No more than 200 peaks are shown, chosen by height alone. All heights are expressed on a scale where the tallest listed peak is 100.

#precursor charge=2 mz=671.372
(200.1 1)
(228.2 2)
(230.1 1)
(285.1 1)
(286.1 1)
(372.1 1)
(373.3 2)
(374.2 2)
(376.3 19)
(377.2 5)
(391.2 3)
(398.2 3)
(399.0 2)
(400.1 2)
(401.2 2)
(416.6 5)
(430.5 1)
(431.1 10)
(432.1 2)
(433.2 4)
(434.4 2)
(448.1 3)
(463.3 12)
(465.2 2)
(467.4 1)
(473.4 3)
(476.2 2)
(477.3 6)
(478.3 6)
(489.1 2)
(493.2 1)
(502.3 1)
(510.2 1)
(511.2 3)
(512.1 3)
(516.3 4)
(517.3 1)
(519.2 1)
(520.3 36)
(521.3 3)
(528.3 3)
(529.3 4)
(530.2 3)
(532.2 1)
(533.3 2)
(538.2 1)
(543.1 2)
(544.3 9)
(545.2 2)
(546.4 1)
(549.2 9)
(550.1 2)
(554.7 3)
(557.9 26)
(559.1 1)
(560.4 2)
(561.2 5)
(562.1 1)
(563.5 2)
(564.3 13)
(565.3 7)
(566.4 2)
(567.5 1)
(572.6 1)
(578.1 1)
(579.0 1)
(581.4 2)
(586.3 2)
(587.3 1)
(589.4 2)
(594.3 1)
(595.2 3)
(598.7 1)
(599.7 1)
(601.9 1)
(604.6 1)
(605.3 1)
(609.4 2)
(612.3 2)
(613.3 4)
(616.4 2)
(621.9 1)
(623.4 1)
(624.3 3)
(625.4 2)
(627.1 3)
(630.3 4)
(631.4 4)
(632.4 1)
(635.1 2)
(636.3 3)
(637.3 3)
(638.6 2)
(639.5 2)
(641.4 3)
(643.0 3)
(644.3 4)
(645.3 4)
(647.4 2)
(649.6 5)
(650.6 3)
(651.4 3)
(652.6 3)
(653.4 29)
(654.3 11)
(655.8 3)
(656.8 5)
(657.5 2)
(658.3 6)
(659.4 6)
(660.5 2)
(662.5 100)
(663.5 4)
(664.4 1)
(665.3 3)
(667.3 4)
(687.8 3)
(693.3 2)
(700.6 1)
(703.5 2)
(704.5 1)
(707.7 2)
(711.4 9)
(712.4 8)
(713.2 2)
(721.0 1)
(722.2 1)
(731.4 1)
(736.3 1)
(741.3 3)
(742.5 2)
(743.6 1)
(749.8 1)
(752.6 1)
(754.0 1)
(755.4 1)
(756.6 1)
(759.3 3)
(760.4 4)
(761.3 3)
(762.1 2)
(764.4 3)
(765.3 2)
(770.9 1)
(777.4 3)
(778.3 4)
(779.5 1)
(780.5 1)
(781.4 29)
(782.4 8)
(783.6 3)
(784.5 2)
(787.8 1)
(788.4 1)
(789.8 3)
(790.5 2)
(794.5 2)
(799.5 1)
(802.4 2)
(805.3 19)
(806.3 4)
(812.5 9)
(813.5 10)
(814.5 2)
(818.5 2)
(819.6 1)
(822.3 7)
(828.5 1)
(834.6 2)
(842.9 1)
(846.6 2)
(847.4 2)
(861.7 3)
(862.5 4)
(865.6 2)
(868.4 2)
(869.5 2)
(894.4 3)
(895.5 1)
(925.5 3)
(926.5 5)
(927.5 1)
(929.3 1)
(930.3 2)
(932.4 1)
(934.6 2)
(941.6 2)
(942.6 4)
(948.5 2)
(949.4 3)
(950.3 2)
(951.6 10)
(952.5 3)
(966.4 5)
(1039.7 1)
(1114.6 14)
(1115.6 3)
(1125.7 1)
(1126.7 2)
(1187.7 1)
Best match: QVYGLNFGSK[TMT6plex] - confident
PTMs: a TMT 6/10/11-plex tag on K10; Elemental formula: C59[13C]4H97N14[15N]O17; Calculated monoisotopic mass: 1340.7291 Da; Protein's organism: Homo sapiens
Marked peaks: 228.2 = b2 | 374.2 = b3-17 | 376.3 = y1 | 377.2 = y1 isotope | 391.2 = b3 | 431.1 = b4-17 | 432.1 = b4-17 isotope | 448.1 = b4 | 463.3 = y2 | 520.3 = y3 | 521.3 = y3 isotope | 544.3 = b5-17 | 545.2 = b5-17 isotope | 557.9 = y8^2 | 561.2 = b5 | 562.1 = b5 isotope | 658.3 = b6-17 | 662.5 = parent-18^2 | 667.3 = y4 | 764.4 = y5-17 | 765.3 = y5-17 isotope | 781.4 = y5 | 782.4 = y5 isotope | 805.3 = b7-17 | 806.3 = b7-17 isotope | 822.3 = b7 | 862.5 = b8-17 | 894.4 = y6 | 895.5 = y6 isotope | 948.5 = b9-18 | 949.4 = b9-17 | 950.3 = b9-17 isotope | 951.6 = y7 | 952.5 = y7 isotope | 966.4 = b9 | 1114.6 = y8 | 1115.6 = y8 isotope

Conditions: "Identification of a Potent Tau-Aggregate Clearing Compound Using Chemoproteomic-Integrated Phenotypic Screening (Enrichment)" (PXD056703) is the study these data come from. Sample: Homo sapiens. Conditions of this sample: strain: SH-SY5Y; material: cell lysate; extract: streptavidin enrichment of probe-labelled proteins. Proteolytic enzyme: trypsin. Fragmentation was carried out by CID, with Orbitrap Fusion Lumos as the instrument. The fragment scans are low resolution (about ±0.5 m/z).